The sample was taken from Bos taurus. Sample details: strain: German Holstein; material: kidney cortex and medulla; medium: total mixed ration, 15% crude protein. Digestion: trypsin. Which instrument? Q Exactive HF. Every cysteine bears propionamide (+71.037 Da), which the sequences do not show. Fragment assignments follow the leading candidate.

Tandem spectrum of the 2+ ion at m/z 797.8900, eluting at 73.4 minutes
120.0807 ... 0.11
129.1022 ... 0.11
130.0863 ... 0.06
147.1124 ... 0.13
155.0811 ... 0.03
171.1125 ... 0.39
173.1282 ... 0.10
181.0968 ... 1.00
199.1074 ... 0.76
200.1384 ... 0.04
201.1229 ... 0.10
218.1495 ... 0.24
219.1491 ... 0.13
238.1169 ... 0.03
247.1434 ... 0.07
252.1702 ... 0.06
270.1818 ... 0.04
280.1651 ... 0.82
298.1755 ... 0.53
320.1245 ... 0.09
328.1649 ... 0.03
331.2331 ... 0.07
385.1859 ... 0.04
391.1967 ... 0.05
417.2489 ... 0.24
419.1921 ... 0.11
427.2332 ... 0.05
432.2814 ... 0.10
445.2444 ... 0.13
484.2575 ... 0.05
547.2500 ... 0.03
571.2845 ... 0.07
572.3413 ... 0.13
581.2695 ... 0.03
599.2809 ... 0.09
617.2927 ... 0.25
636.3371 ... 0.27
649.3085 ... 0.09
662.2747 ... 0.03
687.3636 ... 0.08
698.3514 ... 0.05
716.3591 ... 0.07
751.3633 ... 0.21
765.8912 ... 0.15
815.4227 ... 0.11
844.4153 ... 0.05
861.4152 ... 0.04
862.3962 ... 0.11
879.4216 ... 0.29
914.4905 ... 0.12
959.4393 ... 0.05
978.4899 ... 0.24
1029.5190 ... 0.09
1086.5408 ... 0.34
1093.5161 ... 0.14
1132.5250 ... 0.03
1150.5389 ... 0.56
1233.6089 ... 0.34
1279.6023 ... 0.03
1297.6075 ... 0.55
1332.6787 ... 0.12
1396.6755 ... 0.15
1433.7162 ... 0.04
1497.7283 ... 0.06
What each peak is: y1 147.1124 | y2 218.1495 | y3 331.2331 | y4 432.2814 | y6 636.3371 | y7 751.3633 | y8 879.4216 | y9 978.4899 | y10 1093.5161 | y11 1150.5389 | y12 1297.6075 | y12++ 649.3085 | y13 1396.6755 | y14 1497.7283 | b2 199.1074 | b3 298.1755 | b4 445.2444 | b6 617.2927 | b7 716.3591 | b8 844.4153 | b9 959.4393 | y1-H2O 129.1022 | y1-NH3 130.0863 | y2-H2O 200.1384 | y2-NH3 201.1229 | y6-CH4SO 572.3413 | y7-CH4SO 687.3636 | y8-CH4SO 815.4227 | y8-H2O 861.4152 | y8-NH3 862.3962 | y9-CH4SO 914.4905 | y10-CH4SO 1029.5190 | y11-CH4SO 1086.5408 | y11-H2O 1132.5250 | y12-CH4SO 1233.6089 | y12-H2O 1279.6023 | y13-CH4SO 1332.6787 | y14-CH4SO 1433.7162 | b2-H2O 181.0968 | b3-H2O 280.1651 | b4-H2O 427.2332 | b5-H2O 484.2575 | b6-H2O 599.2809 | b7-H2O 698.3514 | a2 171.1125 | a3 270.1818 | a4 417.2489 | prec-CH4SO++ 765.8912 | int VF-CO 219.1491 | int VF 247.1434 | int FGD 320.1245 | int VFGD 419.1921 | Imm-F 120.0807
Putative peptide: PTVFGDVQDGM(ox)TIAK
ID confidence: 99%
Formula: C69H111N17O24S | Bonds covered: 13 of 14 | From protein: Aldehyde dehydrogenase, mitochondrial (ALDH2, P20000) | Protein's organism: Bos taurus | Observed mass: 1593.765 Da | Cleavage: one end was not made by the enzyme | Residues the ladder does not order: G10-M11